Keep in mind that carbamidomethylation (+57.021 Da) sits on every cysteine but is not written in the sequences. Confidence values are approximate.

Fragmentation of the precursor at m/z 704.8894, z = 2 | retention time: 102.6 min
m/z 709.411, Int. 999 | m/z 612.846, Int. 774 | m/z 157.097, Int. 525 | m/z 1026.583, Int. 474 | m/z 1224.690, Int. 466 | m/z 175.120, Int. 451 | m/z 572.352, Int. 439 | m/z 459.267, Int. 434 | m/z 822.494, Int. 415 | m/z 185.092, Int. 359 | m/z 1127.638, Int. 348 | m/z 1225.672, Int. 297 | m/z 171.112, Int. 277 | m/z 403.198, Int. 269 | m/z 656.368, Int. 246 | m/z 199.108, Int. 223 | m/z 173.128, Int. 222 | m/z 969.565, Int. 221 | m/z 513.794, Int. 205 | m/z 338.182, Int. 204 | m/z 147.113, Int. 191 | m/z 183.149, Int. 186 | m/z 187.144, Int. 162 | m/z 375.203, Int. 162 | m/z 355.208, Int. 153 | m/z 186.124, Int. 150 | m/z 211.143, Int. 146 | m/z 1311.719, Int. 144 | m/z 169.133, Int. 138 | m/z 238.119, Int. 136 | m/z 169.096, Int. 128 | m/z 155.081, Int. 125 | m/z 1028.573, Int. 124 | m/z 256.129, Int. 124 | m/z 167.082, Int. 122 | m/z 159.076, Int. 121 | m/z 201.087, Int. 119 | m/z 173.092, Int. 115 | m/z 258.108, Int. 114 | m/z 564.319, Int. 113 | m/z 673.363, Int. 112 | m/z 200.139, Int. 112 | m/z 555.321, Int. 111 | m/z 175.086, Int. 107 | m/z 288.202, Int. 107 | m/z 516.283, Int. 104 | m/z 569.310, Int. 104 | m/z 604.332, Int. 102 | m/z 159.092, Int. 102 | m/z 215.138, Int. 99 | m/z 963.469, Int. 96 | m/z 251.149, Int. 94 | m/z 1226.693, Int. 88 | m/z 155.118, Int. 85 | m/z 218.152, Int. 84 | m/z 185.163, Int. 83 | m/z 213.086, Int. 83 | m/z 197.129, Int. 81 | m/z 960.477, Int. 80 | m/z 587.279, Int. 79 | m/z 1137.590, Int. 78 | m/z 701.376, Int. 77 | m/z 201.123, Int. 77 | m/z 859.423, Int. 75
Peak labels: a2 at 157.097 | internal-TG at 159.076 | b2-H2O at 167.082 | internal-LG at 171.112 | y1 at 175.120 | b2 at 185.092 | internal-PT at 199.108 | internal-PTG-H2O at 238.119 | internal-IH at 251.149 | internal-PTG at 256.129 | y2 at 288.202 | y6++ at 355.208 | internal-PTGF at 403.198 | y4 at 459.267 | y9++ at 513.794 | internal-PTGFI at 516.283 | y5-NH3 at 555.321 | y10++ at 564.319 | y5 at 572.352 | b6 at 587.279 | y11-NH3++ at 604.332 | y11++ at 612.846 | y12++ at 656.368 | y6 at 709.411 | y7 at 822.494 | y8 at 969.565 | y9 at 1026.583 | y10 at 1127.638 | y11 at 1224.690 | y12 at 1311.719
Best candidate: PSPTGFIHLGNIR
Conf.: 0.99
Formula: C64H101N19O17; Precursor error: +1.4 ppm; Bond coverage: 11 of 12; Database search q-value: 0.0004; Protein: Glutamate--tRNA ligase (gltX, Q1LLF7); Location: 11-23; Precursor neutral mass: 1407.764 Da; Peptide ends: one end was not made by the enzyme; Order not shown by the fragments: G10-N11

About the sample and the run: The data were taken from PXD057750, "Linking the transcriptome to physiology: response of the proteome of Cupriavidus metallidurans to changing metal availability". Origin (species): Cupriavidus metallidurans CH34. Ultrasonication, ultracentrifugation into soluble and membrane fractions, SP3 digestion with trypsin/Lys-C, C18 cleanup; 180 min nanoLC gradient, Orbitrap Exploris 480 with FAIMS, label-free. Experimental condition: medium: Tris-buffered mineral salt medium with sodium gluconate. Digestion: trypsin. Spectra were recorded on Orbitrap Exploris 480 using HCD fragmentation.